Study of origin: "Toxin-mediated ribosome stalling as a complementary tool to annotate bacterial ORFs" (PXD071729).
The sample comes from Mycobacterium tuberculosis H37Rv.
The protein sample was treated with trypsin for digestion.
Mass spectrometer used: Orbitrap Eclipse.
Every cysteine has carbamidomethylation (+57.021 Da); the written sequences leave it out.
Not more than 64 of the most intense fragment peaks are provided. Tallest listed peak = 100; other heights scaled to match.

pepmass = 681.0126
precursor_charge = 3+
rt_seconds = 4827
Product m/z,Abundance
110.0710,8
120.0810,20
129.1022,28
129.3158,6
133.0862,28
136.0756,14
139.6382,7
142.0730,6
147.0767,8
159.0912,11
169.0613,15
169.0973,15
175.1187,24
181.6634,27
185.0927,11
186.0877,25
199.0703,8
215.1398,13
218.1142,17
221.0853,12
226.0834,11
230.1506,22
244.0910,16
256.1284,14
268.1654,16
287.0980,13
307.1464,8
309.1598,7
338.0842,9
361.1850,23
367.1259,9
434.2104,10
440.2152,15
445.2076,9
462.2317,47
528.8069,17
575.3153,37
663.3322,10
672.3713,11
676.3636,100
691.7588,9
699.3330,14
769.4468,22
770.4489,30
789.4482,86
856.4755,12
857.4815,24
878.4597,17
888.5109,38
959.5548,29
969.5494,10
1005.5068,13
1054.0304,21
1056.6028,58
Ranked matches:
1) GDNPPSASTASPAVLTLTGER [almost certain, 99%]
Matched intensity: 53%
Backbone bonds with an ion: 10 of 20
Protein match: Probable S-adenosylmethionine-dependent methyltransferase Rv3030 (Rv3030, P9WJZ1)
Position in protein: 14-34
Species: Mycobacterium tuberculosis
Order not fixed by the main ion series: G1-N3, P4-S11, G19-E20
Identified fragments: 169.10 (int(PA)); 175.12 (y1); 185.09 (int(PS)); 215.14 (int(LT)); 256.13 (int(PSA)); 268.17 (int(PAV)); 287.10 (b3); 361.19 (y3); 367.13 (b4-NH3); 440.22 (int(PPSAS)); 445.21 (y4-NH3); 462.23 (y4); 528.81 (y10^2+); 575.32 (y5); 676.36 (y6); 789.45 (y7); 888.51 (y8); 959.55 (y9); 1056.60 (y10)